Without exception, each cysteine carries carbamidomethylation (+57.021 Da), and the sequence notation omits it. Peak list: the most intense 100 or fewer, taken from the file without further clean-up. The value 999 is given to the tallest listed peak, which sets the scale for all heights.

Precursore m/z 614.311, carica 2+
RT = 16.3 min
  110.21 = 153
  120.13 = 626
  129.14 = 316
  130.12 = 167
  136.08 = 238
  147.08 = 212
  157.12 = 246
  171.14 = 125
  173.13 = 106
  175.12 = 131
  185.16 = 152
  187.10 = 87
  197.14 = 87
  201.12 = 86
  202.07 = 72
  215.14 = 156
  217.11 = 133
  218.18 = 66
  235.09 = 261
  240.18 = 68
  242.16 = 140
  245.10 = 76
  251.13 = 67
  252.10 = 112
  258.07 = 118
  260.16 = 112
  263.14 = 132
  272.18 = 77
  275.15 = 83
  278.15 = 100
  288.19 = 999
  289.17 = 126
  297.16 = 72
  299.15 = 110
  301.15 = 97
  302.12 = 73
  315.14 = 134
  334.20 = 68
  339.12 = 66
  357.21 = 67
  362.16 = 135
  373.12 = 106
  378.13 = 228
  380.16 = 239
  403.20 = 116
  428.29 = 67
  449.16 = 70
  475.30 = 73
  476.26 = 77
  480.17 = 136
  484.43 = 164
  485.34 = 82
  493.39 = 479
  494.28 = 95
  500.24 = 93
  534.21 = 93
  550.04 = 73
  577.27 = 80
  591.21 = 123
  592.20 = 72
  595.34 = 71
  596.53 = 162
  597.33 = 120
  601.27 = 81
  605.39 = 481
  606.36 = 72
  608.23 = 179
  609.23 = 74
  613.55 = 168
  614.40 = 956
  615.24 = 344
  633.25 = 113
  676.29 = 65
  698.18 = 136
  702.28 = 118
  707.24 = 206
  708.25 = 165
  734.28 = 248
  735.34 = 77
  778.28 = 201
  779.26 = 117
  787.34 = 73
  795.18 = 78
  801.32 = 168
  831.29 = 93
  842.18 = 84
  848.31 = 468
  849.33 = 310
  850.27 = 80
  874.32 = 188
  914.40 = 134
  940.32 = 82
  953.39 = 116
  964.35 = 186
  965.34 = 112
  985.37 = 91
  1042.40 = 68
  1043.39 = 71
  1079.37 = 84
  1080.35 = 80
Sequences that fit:
1. ELHNTVMDLR: 99%
Molecular formula: C51H86N16O17S
Share of listed intensity explained: 31%
Bond coverage: 8 of 9
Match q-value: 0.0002
Protein: Protein claret segregational (ncd, P20480)
Protein positions: 337-346
Residues whose order the peaks leave open: E1-L2
Interpreted peaks: 175.12 y1 +R, 288.19 y2 +L, 403.20 y3 +D, 534.21 y4 +M, 633.25 y5 +V, 734.28 y6 +T, 848.31 y7 +N, 985.37 y8 +H, 493.39 y8++, 380.16 b3 +ELH, 595.34 b5 +NT, 940.32 b8 +VMD, 157.12 y1-H2O, 362.16 b3-H2O, 476.26 b4-H2O, 577.27 b5-H2O, 676.29 b6-H2O, 215.14 a2, 605.39 precursor-H2O++, 110.21 imm. H, 735.34 y6 iso1, 849.33 y7 iso1

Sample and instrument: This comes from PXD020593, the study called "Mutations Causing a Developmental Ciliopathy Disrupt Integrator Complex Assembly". The study's record names Drosophila melanogaster and Homo sapiens. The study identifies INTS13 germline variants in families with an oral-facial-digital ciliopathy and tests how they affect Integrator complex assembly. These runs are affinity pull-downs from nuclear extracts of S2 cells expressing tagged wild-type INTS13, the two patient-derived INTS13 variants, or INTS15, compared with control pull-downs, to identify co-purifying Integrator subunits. Digestion protease: trypsin. Recorded on Orbitrap Fusion. MS2 resolution: low (0.5 m/z tolerance).